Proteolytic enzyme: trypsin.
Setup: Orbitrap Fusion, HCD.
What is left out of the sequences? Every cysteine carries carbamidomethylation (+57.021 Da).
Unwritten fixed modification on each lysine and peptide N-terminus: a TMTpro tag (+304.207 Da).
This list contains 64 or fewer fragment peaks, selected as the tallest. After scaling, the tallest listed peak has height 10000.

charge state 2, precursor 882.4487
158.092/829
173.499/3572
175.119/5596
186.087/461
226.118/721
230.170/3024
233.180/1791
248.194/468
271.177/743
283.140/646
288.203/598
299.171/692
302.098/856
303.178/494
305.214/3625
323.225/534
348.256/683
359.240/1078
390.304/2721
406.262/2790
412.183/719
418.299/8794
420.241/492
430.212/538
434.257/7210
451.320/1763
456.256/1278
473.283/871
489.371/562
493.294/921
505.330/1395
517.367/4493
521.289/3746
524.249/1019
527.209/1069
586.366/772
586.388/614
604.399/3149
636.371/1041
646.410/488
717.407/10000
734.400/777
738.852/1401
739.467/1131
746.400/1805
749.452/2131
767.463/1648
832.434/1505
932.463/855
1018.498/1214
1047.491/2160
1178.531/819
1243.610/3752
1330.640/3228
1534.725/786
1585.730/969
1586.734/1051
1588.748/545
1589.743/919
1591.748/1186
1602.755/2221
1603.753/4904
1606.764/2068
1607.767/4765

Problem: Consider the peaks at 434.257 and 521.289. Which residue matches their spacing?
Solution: Subtraction gives 87.032, which matches the residue mass of serine (S) (87.032).

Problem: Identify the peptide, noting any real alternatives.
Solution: ESPQGEDMLNAIR, high

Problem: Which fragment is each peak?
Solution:
175.119	y_1+
288.203	y_2+
359.240	y_3+
473.283	y_4+
586.366	y_5+
717.407	y_6+
832.434	y_7+
1018.498	y_9+
1243.610	y_11+
1330.640	y_12+
434.257	b_1+
521.289	b_2+
746.400	b_4+
932.463	b_6+
1047.491	b_7+
1178.531	b_8+
158.092	y_1-NH3+
271.177	y_2-NH3+
456.256	y_4-NH3+
406.262	a_1+
493.294	a_2+
186.087	internal QG
226.118	internal PQ
283.140	internal PQG
299.171	internal LNA
302.098	internal GED
412.183	internal PQGE
430.212	internal MLNA
527.209	internal PQGED
305.214	intact tag

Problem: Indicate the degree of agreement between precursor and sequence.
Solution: The m/z should be 882.4495 in theory, so the error is -0.9 ppm.

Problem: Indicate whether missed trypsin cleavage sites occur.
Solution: The peptide contains none.